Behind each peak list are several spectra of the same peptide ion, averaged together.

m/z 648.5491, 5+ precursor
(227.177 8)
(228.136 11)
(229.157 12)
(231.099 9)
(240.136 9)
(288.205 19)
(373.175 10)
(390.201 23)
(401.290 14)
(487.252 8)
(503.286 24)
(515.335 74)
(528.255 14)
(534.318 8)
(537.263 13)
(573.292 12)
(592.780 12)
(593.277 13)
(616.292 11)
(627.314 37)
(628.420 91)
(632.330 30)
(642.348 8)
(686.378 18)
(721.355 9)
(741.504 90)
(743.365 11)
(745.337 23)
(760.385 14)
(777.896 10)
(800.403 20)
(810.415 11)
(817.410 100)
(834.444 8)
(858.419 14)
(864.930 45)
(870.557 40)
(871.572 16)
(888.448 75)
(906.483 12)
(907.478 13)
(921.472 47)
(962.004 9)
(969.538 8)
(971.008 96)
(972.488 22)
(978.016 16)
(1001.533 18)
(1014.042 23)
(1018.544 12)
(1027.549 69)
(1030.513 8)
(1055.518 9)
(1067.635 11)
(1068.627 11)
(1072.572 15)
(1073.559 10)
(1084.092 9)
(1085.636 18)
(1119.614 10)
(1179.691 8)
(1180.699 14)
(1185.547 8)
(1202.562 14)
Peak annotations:
* 390.20 = y3+ +NEK
* 503.29 = y4+ +L
* 632.33 = y5+ +E
* 760.39 = y6+ +Q
* 817.41 = y7+ +G
* 888.45 = y8+ +A
* 1001.53 = y9+ +I
* 1072.57 = y10+ +A
* 686.38 = b7+
* 906.48 = b17++
* 971.01 = b18++ +E
* 1027.55 = b19++ +I
* 1084.09 = b20++ +I
* 1119.61 = b21++ +A
* 373.18 = y3-NH3+
* 743.37 = y6-NH3+
* 962.00 = b18-H2O++
* 1018.54 = b19-H2O++
* 227.18 = internal-II
* 228.14 = internal-LN
* 1073.56 = y10+ M+1
Proposed peptide: VLSSIADKLQAGERDLDEIIAIAGQELNEK 90%
Bonds covered: 12 of 29; Residues whose order the peaks leave open: V1-D7, K8-D17, N28-K30

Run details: The sample analysed here came from Escherichia coli. Peptide fragmentation: HCD.